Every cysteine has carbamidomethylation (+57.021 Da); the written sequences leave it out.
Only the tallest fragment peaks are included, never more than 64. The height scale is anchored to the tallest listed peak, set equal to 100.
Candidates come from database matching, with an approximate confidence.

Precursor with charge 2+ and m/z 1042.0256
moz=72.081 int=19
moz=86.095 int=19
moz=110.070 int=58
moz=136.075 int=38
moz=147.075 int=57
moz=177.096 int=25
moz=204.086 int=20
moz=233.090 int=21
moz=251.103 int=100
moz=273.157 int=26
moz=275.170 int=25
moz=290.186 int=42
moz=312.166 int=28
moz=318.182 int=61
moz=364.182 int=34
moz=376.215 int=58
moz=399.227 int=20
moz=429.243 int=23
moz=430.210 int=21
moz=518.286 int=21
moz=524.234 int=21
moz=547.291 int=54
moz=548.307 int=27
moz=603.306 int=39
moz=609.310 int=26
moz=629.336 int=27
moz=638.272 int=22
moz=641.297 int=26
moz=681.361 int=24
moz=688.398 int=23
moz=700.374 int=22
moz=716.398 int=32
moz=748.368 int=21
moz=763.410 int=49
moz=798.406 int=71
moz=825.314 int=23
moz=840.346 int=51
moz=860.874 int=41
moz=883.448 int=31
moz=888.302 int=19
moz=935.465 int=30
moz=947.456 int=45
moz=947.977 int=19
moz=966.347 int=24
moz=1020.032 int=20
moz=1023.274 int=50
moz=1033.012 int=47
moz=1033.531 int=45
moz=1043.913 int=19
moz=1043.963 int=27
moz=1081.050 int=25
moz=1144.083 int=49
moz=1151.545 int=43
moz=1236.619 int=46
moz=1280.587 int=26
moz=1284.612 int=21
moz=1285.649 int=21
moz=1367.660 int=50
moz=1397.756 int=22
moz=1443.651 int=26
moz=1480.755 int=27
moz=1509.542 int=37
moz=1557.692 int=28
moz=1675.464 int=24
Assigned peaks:
y2: 275.170
y3: 376.215
y5: 548.307
y7: 798.406
y8: 935.465
y11: 1236.619
y12: 1367.660
y13: 1480.755
y16^2: 883.448
b3: 318.182
b6: 603.306
b7: 716.398
b12: 1285.649
y4-18: 429.243
a3: 290.186
p-18^2: 1033.012
p-17^2: 1033.531
int GIVE: 399.227
V immonium: 72.081
L/I immonium: 86.095
H immonium: 110.070
Y immonium: 136.075
Suggested sequence: FGIVEGLMTTVHSYTATQK - secure
Modified residues: none
Formula: C93H147N23O29S
Share of listed intensity explained: 39%
Backbone bonds with an ion: 9 of 18
Protein's organism: Equus caballus
Neutral mass: 2082.037 Da
Residues the ladder does not order: F1-I3, V4-G6, T9-V11, S13-Y14, T15-A16, Q18-K19

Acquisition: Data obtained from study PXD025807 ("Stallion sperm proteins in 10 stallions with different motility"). The sample under study is from Equus caballus. Proteolytic enzyme: trypsin. Note that fragmentation was by CID.